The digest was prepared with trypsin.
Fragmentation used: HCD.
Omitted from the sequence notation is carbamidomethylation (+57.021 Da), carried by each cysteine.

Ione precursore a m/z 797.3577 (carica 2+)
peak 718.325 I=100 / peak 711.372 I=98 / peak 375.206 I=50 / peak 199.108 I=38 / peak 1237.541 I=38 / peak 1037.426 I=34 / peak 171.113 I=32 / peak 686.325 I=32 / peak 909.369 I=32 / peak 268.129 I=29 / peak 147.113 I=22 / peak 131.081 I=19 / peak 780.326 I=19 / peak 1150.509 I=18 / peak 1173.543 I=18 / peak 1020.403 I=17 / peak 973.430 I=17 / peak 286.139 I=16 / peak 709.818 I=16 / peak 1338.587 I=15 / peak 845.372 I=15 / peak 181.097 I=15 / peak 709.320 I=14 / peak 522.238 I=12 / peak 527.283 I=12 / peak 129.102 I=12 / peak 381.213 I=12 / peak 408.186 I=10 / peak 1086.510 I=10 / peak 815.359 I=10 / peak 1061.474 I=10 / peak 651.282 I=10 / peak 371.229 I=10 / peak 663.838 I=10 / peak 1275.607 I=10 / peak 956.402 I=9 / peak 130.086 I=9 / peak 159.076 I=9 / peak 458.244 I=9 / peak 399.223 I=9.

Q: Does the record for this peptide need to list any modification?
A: Yes. Reportable: oxidation on M11.

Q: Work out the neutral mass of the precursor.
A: A neutral mass of 1592.701 Da follows from (m/z − 1.00728) × 2.

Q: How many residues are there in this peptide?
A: Residue count: 14.

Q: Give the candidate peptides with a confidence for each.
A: SAPTSLQEEEM(+15.99)PMK
Match confidence: 99%

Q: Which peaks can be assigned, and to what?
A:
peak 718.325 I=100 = y12^2 / peak 711.372 I=98 = unknown / peak 375.206 I=50 = y3 / peak 199.108 I=38 = int. PT / peak 1237.541 I=38 = y10 / peak 1037.426 I=34 = y8 / peak 171.113 I=32 = int. PT-CO / peak 686.325 I=32 = y12-CH4SO^2 / peak 909.369 I=32 = y7 / peak 268.129 I=29 = int. PTS-H2O / peak 147.113 I=22 = y1 / peak 131.081 I=19 = a2 / peak 780.326 I=19 = y6 / peak 1150.509 I=18 = y9 / peak 1173.543 I=18 = y10-CH4SO / peak 1020.403 I=17 = y8-NH3 / peak 973.430 I=17 = y8-CH4SO / peak 286.139 I=16 = int. PTS / peak 709.818 I=16 = y12-NH3^2 / peak 1338.587 I=15 = y11 / peak 845.372 I=15 = y7-CH4SO / peak 181.097 I=15 = int. PT-H2O / peak 709.320 I=14 = y12-H2O^2 / peak 522.238 I=12 = y4 / peak 527.283 I=12 = int. PTSLQ / peak 129.102 I=12 = y1-H2O / peak 381.213 I=12 = unknown / peak 408.186 I=10 = unknown / peak 1086.510 I=10 = y9-CH4SO / peak 815.359 I=10 = unknown / peak 1061.474 I=10 = unknown / peak 651.282 I=10 = y5 / peak 371.229 I=10 = unknown / peak 663.838 I=10 = unknown / peak 1275.607 I=10 = unknown / peak 956.402 I=9 = unknown / peak 130.086 I=9 = y1-NH3 / peak 159.076 I=9 = b2 / peak 458.244 I=9 = y4-CH4SO / peak 399.223 I=9 = int. PTSL.

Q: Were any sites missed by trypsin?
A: No missed cleavages.

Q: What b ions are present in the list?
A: b2.